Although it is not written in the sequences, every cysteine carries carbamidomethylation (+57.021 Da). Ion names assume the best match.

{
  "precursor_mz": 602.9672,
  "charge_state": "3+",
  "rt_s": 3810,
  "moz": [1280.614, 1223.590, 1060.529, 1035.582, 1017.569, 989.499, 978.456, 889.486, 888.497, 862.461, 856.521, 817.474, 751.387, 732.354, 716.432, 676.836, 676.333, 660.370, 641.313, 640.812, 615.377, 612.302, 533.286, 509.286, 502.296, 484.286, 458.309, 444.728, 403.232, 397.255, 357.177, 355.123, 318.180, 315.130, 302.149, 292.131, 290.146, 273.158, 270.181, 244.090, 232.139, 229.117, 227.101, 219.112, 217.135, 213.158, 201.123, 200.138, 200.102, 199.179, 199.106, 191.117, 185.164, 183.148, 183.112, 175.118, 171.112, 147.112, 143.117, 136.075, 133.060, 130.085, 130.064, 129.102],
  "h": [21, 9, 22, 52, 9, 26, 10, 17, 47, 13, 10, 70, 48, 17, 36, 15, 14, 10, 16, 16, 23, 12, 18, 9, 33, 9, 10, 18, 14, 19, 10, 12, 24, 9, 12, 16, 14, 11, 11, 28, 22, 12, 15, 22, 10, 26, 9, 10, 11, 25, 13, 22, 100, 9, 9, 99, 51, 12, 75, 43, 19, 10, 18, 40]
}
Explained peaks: 136.075 (Y immonium); 175.118 (y1); 185.164 (a2); 213.158 (b2); 315.130 (int. DQA); 357.177 (int. LDQ); 444.728 (y7++); 533.286 (y4); 612.302 (y10++); 640.812 (y11++); 641.313 (y11++ isotope); 676.333 (y12++); 676.836 (y12++ isotope); 751.387 (y6); 989.499 (y8); 1060.529 (y9); 1223.590 (y10); 1280.614 (y11)
Likeliest peptide: VLDQAGYATHFAMLNR
Reliability: 0.99
Other contenders: none found
Mods: none
Calculated monoisotopic mass: 1805.8883 Da
Precursor error: -4.7 ppm
Matched intensity: 35%
Protein: Arsenite methyltransferase (NITMOv2_4157, A0A0K2GIU5)
Protein positions: 361-376
Measured neutral mass: 1805.880 Da
Probably co-isolated: AVFATTLVIDR, charge 2, m/z 603.34; its peaks: 171.112 (b2); 290.146 (y2); 318.180 (b3); 403.232 (y3); 502.296 (y4); 615.377 (y5); 716.432 (y6); 817.474 (y7); 1035.582 (y9)

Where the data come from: The sample was prepared from Nitrospira moscoviensis. The sample was digested using trypsin. The instrument used was Q Exactive.